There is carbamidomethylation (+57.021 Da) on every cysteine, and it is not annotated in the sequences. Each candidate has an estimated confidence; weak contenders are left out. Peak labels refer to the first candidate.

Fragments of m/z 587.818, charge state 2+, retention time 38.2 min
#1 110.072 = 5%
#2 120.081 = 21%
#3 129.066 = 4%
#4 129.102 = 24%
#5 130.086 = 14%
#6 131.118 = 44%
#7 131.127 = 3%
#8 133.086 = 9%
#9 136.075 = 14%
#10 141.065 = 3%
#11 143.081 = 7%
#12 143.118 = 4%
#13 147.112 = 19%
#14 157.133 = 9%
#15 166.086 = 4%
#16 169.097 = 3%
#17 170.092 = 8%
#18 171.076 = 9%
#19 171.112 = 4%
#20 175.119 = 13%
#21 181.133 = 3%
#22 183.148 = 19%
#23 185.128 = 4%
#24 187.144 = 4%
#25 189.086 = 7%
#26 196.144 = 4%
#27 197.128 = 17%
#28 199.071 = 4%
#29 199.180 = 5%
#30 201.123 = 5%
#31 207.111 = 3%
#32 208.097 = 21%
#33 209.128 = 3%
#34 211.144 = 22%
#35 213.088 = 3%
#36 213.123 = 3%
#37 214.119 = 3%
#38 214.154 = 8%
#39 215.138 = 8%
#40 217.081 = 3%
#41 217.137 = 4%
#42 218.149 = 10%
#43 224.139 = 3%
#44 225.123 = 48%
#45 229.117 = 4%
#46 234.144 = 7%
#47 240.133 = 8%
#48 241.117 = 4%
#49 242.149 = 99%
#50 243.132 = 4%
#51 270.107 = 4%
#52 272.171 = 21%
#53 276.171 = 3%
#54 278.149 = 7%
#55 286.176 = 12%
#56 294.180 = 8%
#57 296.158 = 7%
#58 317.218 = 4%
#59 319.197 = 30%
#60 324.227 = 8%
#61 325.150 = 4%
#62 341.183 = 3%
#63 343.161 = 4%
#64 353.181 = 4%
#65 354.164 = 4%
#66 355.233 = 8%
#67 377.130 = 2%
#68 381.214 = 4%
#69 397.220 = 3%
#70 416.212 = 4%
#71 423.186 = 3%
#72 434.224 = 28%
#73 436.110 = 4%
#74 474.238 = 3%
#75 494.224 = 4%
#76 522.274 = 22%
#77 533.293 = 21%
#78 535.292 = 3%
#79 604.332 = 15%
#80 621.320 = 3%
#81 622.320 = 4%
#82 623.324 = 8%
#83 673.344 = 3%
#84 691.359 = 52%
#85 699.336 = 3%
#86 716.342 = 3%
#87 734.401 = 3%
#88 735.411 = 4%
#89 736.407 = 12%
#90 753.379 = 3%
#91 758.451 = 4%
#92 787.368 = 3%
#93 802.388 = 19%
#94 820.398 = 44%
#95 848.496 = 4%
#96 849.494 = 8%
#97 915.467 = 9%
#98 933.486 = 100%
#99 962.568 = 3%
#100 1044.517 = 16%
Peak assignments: y1 = 147.112, y2 = 218.149, y3 = 319.197, y4 = 434.224, y5 = 533.293, y6 = 604.332, y7 = 691.359, y8 = 820.398, y9 = 933.486, b2 = 242.149, b3 = 355.233, y1-H2O = 129.102, y1-NH3 = 130.086, y2-NH3 = 201.123, y4-H2O = 416.212, y7-H2O = 673.344, y8-H2O = 802.388, y9-H2O = 915.467, y10-NH3 = 1044.517, y10-H2O++ = 522.274, b2-H2O = 224.139, b2-NH3 = 225.123, a2 = 214.154, int AV-CO = 143.118, int AV = 171.112, int ES-CO = 189.086, int ES-H2O = 199.071, int LE-CO = 215.138, int ES = 217.081, int LE = 243.132
Call: IQLESAVDTAK (99%)
Chemical formula: C50H87N13O19
Calculated monoisotopic mass: 1173.6241 Da
Explained intensity: 57%
Protein match: Muscarinic acetylcholine receptor M3 (CHRM3, P20309)
Location: 429-439
Species: Homo sapiens
Neutral mass: 1173.621 Da
Residues the ladder does not order: I1-Q2

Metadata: Species of origin: Homo sapiens. The experiment used HCD for fragmentation.